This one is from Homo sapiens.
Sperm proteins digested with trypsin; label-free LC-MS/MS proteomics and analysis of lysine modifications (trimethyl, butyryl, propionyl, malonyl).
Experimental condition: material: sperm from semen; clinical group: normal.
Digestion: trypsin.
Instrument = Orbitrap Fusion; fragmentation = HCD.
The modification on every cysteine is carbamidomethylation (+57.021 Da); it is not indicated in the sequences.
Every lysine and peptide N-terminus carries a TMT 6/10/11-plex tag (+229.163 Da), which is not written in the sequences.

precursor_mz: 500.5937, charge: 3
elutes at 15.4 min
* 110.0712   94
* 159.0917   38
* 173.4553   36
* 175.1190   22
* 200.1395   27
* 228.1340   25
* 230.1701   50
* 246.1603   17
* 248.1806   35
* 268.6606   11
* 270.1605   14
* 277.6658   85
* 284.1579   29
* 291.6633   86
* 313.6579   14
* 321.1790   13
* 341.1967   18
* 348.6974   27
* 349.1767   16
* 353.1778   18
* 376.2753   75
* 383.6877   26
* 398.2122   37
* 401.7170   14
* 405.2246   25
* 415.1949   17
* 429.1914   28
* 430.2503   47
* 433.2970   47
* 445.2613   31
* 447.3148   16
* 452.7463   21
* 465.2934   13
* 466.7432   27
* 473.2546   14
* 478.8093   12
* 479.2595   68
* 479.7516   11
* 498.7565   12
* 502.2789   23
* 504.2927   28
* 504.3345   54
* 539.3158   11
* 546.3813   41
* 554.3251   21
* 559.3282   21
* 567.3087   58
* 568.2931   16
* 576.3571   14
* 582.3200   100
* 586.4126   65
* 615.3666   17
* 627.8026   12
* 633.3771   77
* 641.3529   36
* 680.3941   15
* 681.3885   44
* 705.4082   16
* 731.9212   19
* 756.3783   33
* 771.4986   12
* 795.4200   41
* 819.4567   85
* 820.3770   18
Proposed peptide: AEHLDHVM[Oxidation]FR
Certainty: confident, 99%
PTMs: oxidation on M8
Precursor mass error: +2.6 ppm
Cleavages seen: 6 of 9
Source protein: Phosphoacetylglucosamine mutase (PGM3, O95394)
Position in protein: 32-41
Residues the ladder does not order: A1-E2, V7-F9
Peaks accounted for: {"immonium H": 110.0712, "y1": 175.1190, "tag ion": 230.1701, "b3 2+": 284.1579, "y5-CH4SO 2+": 321.1790, "y5 2+": 353.1778, "b5 2+": 398.2122, "y3-CH4SO": 405.2246, "b2": 430.2503, "b6 2+": 466.7432, "p-CH4SO 3+": 479.2595, "y4-CH4SO": 504.2927, "a3": 539.3158, "b3": 567.3087, "y4": 568.2931, "y5-CH4SO": 641.3529, "b4": 680.3941, "y6-CH4SO": 756.3783, "b5": 795.4200, "y6": 820.3770}
Apparently also in the isolation window: QSHVWEQK, charge 3, m/z 500.62; its peaks: y1 376.2753, b2 445.2613, y2 504.3345, b3 582.3200, y3 633.3771, b4 681.3885, y4 819.4567